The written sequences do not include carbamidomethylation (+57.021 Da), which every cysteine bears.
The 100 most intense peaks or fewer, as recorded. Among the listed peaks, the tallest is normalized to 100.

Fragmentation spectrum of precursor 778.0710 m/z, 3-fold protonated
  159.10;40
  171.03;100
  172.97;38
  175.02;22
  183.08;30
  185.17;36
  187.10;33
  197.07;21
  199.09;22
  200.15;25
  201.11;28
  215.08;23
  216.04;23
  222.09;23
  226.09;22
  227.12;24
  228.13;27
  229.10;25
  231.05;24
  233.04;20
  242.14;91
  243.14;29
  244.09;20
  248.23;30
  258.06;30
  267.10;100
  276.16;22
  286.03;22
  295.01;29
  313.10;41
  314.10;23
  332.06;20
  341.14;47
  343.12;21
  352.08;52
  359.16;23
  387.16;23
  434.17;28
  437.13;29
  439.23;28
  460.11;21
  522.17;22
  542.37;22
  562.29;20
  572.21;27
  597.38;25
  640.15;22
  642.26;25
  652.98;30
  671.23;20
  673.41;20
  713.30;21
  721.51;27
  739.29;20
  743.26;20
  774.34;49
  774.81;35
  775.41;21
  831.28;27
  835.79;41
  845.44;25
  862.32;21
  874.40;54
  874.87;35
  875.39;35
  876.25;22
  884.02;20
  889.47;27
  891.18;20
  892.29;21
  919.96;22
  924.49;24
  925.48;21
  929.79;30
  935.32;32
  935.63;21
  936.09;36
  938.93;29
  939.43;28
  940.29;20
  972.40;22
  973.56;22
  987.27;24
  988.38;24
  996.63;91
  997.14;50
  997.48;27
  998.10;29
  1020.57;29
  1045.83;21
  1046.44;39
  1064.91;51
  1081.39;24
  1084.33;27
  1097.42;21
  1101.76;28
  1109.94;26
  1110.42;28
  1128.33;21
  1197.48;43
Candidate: LGAVDESLSEETQKAVLQWTK
P(correct): 0.99
Modified residues: none | Chemical formula: C102H166N26O36 | Monoisotopic mass: 2331.1958 Da | Error: -2.0 ppm | Bonds covered: 13 of 20 | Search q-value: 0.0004 | Taxon: Homo sapiens
Labelled peaks: immonium W = 159.10, b2 = 171.03, y2-17 = 231.05, b3 = 242.14, y2 = 248.23, b4 = 341.14, y3 = 434.17, y4 = 562.29, y13^2 = 774.81, y14^2 = 831.28, y7 = 845.44, y15^2 = 874.40, y16^2 = 938.93, y8 = 973.56, y17^2 = 996.63, y18^2 = 1046.44, y9 or y20-17^2 = 1101.76, y20^2 = 1110.42

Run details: This one is from Homo sapiens. The protein sample was treated with trypsin for digestion. MS2 resolution: low (0.5 m/z tolerance).